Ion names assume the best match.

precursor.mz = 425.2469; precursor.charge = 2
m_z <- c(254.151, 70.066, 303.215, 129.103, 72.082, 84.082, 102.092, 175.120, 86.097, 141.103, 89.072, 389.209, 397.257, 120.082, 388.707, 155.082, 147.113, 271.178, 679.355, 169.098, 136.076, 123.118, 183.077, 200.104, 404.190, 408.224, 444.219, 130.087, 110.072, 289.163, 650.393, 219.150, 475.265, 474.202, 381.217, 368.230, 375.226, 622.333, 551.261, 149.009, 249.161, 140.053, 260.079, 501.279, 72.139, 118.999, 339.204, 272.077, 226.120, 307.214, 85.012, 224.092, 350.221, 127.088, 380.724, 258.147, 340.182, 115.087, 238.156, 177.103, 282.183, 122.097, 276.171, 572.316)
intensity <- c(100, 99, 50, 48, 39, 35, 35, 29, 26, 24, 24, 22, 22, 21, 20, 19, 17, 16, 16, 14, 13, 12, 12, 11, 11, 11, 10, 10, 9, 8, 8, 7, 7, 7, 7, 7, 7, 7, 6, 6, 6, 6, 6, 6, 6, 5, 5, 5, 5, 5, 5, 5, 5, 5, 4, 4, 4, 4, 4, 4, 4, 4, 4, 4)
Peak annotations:
* 147.113 = y1
* 375.226 = y3
* 650.393 = y5
* 200.104 = b2
* 475.265 = b4
* 129.103 = y1-H2O
* 130.087 = y1-NH3
* 258.147 = y2-H2O
* 380.724 = y6-H2O^2
* 381.217 = y6-NH3^2
* 183.077 = b2-NH3
* 72.082 = V immonium
* 84.082 = K-NH3 immonium
* 120.082 = F immonium
Assignment: AQFKVEK
Probability correct: 0.65
Other candidates: none close
Observed mass: 848.479 Da

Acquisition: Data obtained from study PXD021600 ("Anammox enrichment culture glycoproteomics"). Organisms in this study: Candidatus Kuenenia stuttgartensis and Candidatus Brocadia sapporoensis. Experimental condition: material: enrichment culture biomass. The sample was digested using trypsin. Mass spectrometer: Q Exactive. Fragmentation method: HCD.